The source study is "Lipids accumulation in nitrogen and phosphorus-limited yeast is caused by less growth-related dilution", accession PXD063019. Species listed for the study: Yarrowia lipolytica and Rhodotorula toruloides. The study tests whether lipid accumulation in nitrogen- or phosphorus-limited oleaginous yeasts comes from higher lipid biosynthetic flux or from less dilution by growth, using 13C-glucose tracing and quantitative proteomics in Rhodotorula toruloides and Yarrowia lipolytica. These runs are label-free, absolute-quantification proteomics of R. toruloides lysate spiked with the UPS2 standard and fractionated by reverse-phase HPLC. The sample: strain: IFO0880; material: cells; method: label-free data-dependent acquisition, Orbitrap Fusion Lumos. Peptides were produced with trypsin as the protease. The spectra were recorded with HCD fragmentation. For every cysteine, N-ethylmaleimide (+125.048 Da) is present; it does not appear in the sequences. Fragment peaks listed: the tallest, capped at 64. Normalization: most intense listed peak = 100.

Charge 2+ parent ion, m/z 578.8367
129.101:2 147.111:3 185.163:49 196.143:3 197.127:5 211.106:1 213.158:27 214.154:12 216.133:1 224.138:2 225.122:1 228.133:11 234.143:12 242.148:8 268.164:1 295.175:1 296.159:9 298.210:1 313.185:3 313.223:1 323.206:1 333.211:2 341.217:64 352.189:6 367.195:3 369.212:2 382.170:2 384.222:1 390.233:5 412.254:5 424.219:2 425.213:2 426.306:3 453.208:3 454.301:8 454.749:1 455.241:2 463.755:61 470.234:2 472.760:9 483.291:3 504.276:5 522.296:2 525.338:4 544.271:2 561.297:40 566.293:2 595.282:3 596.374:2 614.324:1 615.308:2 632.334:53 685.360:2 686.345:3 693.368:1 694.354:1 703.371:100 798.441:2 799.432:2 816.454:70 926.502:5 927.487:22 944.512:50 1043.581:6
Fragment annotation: y1 +K 147.111, y2 +S 234.143, y3 +V 333.211, y4 +G 390.233, y5 +N 504.276, y6 +G 561.297, y7 +A 632.334, y8 +A 703.371, y8^2 352.189, y9 +I 816.454, y10 +Q 944.512, y10^2 472.760, y11 +V 1043.581, y11^2 522.296, b2 +IV 213.158, b3 +Q 341.217, b4 +I 454.301, b5 +A 525.338, b6 +A 596.374, y1-H2O 129.101, y2-H2O 216.133, y6-NH3 544.271, y7-H2O 614.324, y7-NH3 615.308, y8-H2O 685.360, y8-NH3 686.345, y9-H2O 798.441, y9-NH3 799.432, y10-H2O 926.502, y10-NH3 927.487, y10-H2O^2 463.755, b3-H2O 323.206, a2 185.163, a3 313.223, a4 426.306, internal-QI-CO 214.154, internal-VQ 228.133, internal-QI 242.148, internal-QIA 313.185, internal-QIAA 384.222, internal-VQIA 412.254
Candidates:
1. IVQIAAGNGVSK	0.99
Modifications: none
Theoretical neutral mass: 1155.6612 Da
Precursor mass error: -2.0 ppm
Intensity explained: 92%
Bond coverage: 11 of 11
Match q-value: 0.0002
Order not shown by the fragments: none